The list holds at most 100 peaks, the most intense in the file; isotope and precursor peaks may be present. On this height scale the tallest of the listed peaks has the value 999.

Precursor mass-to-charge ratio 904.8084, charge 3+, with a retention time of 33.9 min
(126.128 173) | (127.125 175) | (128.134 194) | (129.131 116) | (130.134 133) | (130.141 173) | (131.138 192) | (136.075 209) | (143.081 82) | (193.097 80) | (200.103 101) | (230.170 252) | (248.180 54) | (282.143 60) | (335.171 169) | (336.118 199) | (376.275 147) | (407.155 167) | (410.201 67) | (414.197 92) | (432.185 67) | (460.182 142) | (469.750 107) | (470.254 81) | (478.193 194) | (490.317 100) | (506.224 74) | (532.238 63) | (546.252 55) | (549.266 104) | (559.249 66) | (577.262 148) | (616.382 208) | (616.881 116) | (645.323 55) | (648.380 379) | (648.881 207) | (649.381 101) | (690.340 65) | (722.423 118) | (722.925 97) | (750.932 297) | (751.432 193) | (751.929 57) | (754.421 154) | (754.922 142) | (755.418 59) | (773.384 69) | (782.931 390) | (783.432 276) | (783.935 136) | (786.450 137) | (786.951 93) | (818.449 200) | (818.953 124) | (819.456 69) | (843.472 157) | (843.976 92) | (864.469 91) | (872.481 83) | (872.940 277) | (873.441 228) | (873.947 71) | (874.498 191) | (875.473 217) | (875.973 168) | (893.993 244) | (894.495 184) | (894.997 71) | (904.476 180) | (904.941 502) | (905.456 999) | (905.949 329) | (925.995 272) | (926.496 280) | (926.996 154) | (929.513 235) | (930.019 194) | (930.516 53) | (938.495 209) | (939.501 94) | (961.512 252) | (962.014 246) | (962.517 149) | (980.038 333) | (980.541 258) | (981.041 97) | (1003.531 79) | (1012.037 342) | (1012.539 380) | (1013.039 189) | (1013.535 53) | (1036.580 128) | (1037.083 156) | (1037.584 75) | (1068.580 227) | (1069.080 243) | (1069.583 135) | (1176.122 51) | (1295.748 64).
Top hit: AAGYDVLTATNAGPDK(+229.16)PGFM(+15.99)GGK(+229.16) (0.99)
Formula: C114[13C]8H192N28[15N]2O37S | Share of listed intensity explained: 78% | Backbone bonds with an ion: 15 of 22 | Precursor neutral mass: 2711.403 Da | Residues the ladder does not order: Y4-D5, P14-D15, P17-M20
Peak labels:
126.128 reporter
127.125 reporter
128.134 reporter
129.131 reporter
130.134 reporter
130.141 reporter
131.138 reporter
136.075 imm(Y)
143.081 b2
200.103 b3
230.170 cleaved tag
336.118 int. GYD
376.275 y1
407.155 int. AGYD
460.182 b5-18
469.750 y7^2
470.254 y7^2+i
478.193 b5
490.317 y3
549.266 a6
559.249 b6-18
577.262 b6
616.382 y8-64^2
616.881 y8-64^2+i
648.380 y8^2
648.881 y8^2+i
649.381 y8^2+2i
690.340 b7
722.423 y10-64^2
722.925 y10-64^2+i
750.932 y11-64^2
751.432 y11-64^2+i
751.929 y11-64^2+2i
754.421 y10^2
754.922 y10^2+i
755.418 y10^2+2i
773.384 b8-18
782.931 y11^2
783.432 y11^2+i
783.935 y11^2+2i
786.450 y12-64^2
786.951 y12-64^2+i
818.449 y12^2
818.953 y12^2+i
819.456 y12^2+2i
843.472 y13-64^2
843.976 y13-64^2+i
874.498 y7-64
875.473 y13^2
875.973 y13^2+i
893.993 y14-64^2
894.495 y14-64^2+i
894.997 y14-64^2+2i
925.995 y14^2
926.496 y14^2+i
926.996 y14^2+2i
929.513 y15-64^2
930.019 y15-64^2+i
930.516 y15-64^2+2i
938.495 y7
939.501 y7+i
961.512 y15^2
962.014 y15^2+i
962.517 y15^2+2i
980.038 y16-64^2
980.541 y16-64^2+i
981.041 y16-64^2+2i
1003.531 y16-17^2
1012.037 y16^2
1012.539 y16^2+i
1013.039 y16^2+2i
1013.535 y16^2+3i
1036.580 y17-64^2
1037.083 y17-64^2+i
1037.584 y17-64^2+2i
1068.580 y17^2
1069.080 y17^2+i
1069.583 y17^2+2i
1295.748 y8

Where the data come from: Source species: Oceanidesulfovibrio marinus. Recorded for this sample: run type: fraction series; strain: CS1; material: cells. Proteolytic enzyme: trypsin. MS/MS on Q Exactive Plus, fragmentation by HCD.